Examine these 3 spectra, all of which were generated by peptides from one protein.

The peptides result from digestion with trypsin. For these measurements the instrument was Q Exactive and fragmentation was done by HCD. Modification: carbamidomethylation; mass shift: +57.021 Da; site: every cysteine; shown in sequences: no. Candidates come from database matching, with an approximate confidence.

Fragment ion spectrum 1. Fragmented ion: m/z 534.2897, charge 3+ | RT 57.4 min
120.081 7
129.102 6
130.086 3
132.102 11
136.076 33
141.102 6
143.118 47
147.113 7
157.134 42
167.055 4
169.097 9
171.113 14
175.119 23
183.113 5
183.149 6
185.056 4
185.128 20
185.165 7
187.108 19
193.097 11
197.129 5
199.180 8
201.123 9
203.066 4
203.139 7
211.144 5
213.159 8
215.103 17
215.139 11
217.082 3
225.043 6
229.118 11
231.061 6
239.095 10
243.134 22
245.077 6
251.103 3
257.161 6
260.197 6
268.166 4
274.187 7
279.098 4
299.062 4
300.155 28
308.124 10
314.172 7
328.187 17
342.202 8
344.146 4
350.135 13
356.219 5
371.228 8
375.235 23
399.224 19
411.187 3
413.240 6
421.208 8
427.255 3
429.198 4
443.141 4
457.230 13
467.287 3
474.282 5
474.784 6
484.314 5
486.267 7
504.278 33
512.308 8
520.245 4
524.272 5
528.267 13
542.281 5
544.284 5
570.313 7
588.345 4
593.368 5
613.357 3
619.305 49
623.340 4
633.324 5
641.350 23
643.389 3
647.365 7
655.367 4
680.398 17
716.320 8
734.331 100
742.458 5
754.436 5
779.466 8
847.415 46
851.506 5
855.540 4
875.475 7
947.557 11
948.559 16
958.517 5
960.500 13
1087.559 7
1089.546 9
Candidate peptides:
1. ALDVLEILDDETVR (confidence 0.99)
Peak labels:
175.119  y1
274.187  y2
375.235  y3
504.278  y4
619.305  y5
734.331  y6
847.415  y7
960.500  y8
1089.546  y9
185.128  b2
300.155  b3
399.224  b4
512.308  b5
641.350  b6
754.436  b7
257.161  y2-NH3
486.267  y4-H2O
716.320  y6-H2O
623.340  b6-H2O
157.134  a2
371.228  a4
484.314  a5
613.357  a6
183.113  int(TV-H2O)
185.165  int(VL-CO)
187.108  int(DV-CO)
201.123  int(TV)
203.066  int(DD-CO)
213.159  int(VL)
215.103  int(DV)
215.139  int(LE-CO)
217.082  int(DE-CO)
229.118  int(LD)
231.061  int(DD)
243.134  int(LE)
245.077  int(DE)
328.187  int(LDV)
342.202  int(VLE)
344.146  int(LDD)
356.219  int(LEI)
457.230  int(DVLE)

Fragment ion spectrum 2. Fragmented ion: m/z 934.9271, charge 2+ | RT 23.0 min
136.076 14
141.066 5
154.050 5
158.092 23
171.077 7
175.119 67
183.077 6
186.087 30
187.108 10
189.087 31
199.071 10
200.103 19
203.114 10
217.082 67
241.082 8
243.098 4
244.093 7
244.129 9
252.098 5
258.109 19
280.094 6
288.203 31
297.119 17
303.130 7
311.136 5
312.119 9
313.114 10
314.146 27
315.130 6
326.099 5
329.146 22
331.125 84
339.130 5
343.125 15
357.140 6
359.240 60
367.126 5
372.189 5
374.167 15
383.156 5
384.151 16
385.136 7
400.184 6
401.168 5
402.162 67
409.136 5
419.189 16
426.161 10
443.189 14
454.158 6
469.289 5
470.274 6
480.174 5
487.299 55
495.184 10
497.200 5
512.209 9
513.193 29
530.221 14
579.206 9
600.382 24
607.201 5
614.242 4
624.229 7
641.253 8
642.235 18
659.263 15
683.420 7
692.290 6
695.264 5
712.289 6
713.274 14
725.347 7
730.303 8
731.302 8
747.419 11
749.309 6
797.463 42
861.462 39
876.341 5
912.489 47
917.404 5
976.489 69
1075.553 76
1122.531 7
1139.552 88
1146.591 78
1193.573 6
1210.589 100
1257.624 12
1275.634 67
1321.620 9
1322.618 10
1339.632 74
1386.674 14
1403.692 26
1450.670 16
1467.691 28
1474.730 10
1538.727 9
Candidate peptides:
1. SENAQEAYDNM(ox)IQAIR (confidence 0.99)
Peak labels:
175.119  y1
288.203  y2
359.240  y3
487.299  y4
600.382  y5
747.419  y6
861.462  y7
976.489  y8
1139.552  y9
1210.589  y10
1339.632  y11
1467.691  y12
1538.727  y13
217.082  b2
331.125  b3
402.162  b4
530.221  b5
659.263  b6
730.303  b7
158.092  y1-NH3
469.289  y4-H2O
470.274  y4-NH3
683.420  y6-CH4SO
797.463  y7-CH4SO
912.489  y8-CH4SO
1075.553  y9-CH4SO
1122.531  y9-NH3
1146.591  y10-CH4SO
1193.573  y10-NH3
1275.634  y11-CH4SO
1321.620  y11-H2O
1403.692  y12-CH4SO
1450.670  y12-NH3
725.347  y12-H2O^2
1474.730  y13-CH4SO
199.071  b2-H2O
313.114  b3-H2O
384.151  b4-H2O
385.136  b4-NH3
512.209  b5-H2O
513.193  b5-NH3
641.253  b6-H2O
642.235  b6-NH3
712.289  b7-H2O
713.274  b7-NH3
876.341  b8-NH3
189.087  a2
303.130  a3
374.167  a4
186.087  int(NA)
200.103  int(AQ)
244.093  int(EN)
258.109  int(QE)
297.119  int(ENA-H2O)
311.136  int(AQE-H2O)
314.146  int(NAQ)
315.130  int(ENA)
329.146  int(AQE)
400.184  int(AQEA)
443.189  int(ENAQ)
136.076  Imm-Y
1322.618  y11-H2O isotope

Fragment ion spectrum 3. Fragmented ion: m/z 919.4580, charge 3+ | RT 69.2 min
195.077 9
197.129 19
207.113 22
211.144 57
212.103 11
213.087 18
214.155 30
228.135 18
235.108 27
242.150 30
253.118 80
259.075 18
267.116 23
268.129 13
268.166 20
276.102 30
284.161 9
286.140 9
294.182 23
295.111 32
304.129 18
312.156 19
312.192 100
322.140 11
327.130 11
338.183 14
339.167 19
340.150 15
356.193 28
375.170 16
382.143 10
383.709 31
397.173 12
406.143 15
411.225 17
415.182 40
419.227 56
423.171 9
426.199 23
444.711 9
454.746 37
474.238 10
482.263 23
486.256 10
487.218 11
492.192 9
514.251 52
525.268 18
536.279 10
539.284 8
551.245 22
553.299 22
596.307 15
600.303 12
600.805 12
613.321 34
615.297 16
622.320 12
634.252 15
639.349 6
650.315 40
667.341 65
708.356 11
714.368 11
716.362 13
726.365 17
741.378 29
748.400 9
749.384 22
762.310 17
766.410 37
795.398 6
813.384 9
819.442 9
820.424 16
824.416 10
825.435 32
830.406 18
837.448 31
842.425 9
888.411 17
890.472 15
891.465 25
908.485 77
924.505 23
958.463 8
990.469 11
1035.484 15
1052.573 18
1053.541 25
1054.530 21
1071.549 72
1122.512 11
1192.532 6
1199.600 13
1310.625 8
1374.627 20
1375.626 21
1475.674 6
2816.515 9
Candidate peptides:
1. QINPDVVAAYPITPSTEVVQM(ox)FSSF (confidence 0.99)
Peak labels:
253.118  y2
340.150  y3
487.218  y4
634.252  y5
762.310  y6
1374.627  y12
1475.674  y13
242.150  b2
356.193  b3
667.341  b6
766.410  b7
837.448  b8
908.485  b9
1071.549  b10
235.108  y2-H2O
322.140  y3-H2O
1310.625  y12-CH4SO
338.183  b3-H2O
339.167  b3-NH3
551.245  b5-NH3
650.315  b6-NH3
748.400  b7-H2O
749.384  b7-NH3
819.442  b8-H2O
820.424  b8-NH3
890.472  b9-H2O
891.465  b9-NH3
1053.541  b10-H2O
1054.530  b10-NH3
214.155  a2
639.349  a6
268.129  int(TPS-H2O)
286.140  int(TPS)
294.182  int(PIT-H2O)
312.156  int(PDV)
312.192  int(PIT)
327.130  int(NPD)
375.170  int(VQM(ox))
382.143  int(M(ox)FS)
411.225  int(PDVV)
415.182  int(PSTE)
423.171  int(QM(ox)F)
426.199  int(NPDV)
474.238  int(VVQM(ox))
482.263  int(PDVVA)
514.251  int(PSTEV)
553.299  int(PDVVAA)
613.321  int(PSTEVV)
1375.626  y12 isotope

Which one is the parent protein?
Pyruvate synthase subunit PorA (porA, F4LRY4, Tepidanaerobacter acetatoxydans).

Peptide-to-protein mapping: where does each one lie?
QINPDVVAAYPITPSTEVVQMFSSF (19-43), SENAQEAYDNMIQAIR (137-152), ALDVLEILDDETVR (175-188).

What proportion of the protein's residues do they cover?
14% of the sequence (55 out of 393 residues).